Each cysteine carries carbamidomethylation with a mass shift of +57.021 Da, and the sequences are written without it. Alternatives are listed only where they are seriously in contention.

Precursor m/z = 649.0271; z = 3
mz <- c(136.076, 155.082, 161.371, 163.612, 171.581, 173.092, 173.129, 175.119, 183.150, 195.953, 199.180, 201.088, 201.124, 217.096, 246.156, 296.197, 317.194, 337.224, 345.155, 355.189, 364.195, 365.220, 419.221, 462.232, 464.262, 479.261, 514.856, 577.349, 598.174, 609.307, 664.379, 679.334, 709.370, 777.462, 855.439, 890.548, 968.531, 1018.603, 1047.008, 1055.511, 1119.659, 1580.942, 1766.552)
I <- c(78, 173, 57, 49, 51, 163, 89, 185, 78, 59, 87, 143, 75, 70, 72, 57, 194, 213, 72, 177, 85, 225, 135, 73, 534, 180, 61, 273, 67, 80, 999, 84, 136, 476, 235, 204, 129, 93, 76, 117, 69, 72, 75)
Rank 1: EAPGPINFTQLLSLFAAR
P(correct): 0.99
Not ruled out: n/a
PTMs: none | Calculated monoisotopic mass: 1944.0469 Da | Explained intensity: 66% | From protein: Myosin regulatory light chain (A0A9E7YWL6) | Cleavage: one end was not made by the enzyme | Residues the ladder does not order: E1-A2, P3-N7
Fragment assignments:
y1 175.119
y2 246.156
y3 317.194
y4 464.262
y5 577.349
y6 664.379
y7 777.462
y8 890.548
y9 1018.603
y10 1119.659
b2 201.088
b7 679.334
b10 1055.511
a2 173.092
PG internal 155.082
LS-CO internal 173.129
LS internal 201.124
PGPI internal 365.220
PGPIN internal 479.261

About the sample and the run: Proteins were subjected to digestion with trypsin. Instrument of acquisition: Q Exactive HF.